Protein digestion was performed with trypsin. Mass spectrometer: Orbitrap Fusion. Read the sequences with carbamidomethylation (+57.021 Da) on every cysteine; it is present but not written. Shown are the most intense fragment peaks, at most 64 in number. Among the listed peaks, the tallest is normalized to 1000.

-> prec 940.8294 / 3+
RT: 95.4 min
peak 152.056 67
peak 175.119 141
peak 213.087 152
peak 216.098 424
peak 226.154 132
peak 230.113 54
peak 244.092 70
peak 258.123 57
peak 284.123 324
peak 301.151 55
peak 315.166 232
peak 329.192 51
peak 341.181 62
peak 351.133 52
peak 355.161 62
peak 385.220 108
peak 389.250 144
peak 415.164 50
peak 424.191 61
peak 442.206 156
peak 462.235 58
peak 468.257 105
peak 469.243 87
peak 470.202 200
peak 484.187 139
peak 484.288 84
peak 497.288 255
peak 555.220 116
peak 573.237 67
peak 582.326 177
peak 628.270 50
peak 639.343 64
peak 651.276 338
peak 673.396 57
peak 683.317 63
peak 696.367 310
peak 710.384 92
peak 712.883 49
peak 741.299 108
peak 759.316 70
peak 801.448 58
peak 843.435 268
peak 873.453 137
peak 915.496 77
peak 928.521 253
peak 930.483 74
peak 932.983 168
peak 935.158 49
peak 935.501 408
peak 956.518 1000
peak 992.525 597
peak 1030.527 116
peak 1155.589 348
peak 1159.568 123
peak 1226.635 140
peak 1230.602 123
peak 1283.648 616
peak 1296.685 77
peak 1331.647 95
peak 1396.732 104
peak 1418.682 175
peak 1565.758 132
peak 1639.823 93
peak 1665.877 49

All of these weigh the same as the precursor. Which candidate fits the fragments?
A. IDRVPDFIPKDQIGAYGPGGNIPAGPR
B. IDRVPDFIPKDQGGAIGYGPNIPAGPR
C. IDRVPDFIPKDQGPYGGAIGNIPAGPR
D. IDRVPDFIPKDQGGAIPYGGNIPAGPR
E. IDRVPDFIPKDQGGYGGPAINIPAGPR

Answer: A
The counts of b and y ions that match are 20 for A, 13 for B, 13 for C, 13 for D and 13 for E.

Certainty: 0.99
Assignments: b8 = 956.518; y14 = 1283.648; y11 = 992.525; DQ-CO internal = 216.098; y10 = 935.501; y12 = 1155.589; b6 = 696.367; b7 = 843.435; y5 = 497.288; a8 = 928.521; b10-H2O²⁺ = 582.326; y19²⁺ = 932.983; PD internal = 213.087; y1 = 175.119; y13 = 1226.635; PK internal = 226.154; b3 = 385.220; y10²⁺ = 468.257; y15 = 1396.732; y17 = 1639.823; PKDQ internal = 469.243; b4 = 484.288; b11 = 1296.685; DQ internal = 244.092; PKDQIG internal = 639.343; PKD internal = 341.181; y3 = 329.192; p-NH3³⁺ = 935.158; b15 = 1665.877; b12²⁺ = 712.883